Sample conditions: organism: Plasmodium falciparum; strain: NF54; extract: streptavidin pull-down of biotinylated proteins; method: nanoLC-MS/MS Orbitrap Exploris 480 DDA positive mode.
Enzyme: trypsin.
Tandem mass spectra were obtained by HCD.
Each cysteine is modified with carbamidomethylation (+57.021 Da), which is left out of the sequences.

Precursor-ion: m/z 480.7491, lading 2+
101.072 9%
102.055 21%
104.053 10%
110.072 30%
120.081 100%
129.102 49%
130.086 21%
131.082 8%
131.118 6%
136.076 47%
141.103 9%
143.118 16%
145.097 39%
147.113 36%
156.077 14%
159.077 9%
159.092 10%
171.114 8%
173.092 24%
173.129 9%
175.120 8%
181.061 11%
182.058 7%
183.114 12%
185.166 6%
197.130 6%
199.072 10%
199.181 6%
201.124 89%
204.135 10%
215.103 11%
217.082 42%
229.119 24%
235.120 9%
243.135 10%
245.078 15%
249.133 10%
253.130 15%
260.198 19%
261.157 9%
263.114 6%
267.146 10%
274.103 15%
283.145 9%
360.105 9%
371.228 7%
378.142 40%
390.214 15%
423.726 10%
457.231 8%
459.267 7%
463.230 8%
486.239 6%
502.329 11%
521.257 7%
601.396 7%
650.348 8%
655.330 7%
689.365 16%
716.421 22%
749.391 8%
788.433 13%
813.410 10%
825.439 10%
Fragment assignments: 147.113 (y1 +K), 260.198 (y2 +L), 502.329 (y4 +IE), 601.396 (y5 +V), 716.421 (y6 +D), 245.078 (b2 +DE), 360.105 (b3 +D), 129.102 (y1-18), 130.086 (y1-17), 371.228 (y3-18), 217.082 (a2), 102.055 (immonium E)
Peptide call: DEDVIELK (0.98)
Molecular formula: C41H69N9O17; Monoisotopic mass: 959.4811 Da; Error: +2.6 ppm; Matched intensity: 24%; Cleavages seen: 5 of 7; Observed mass: 959.484 Da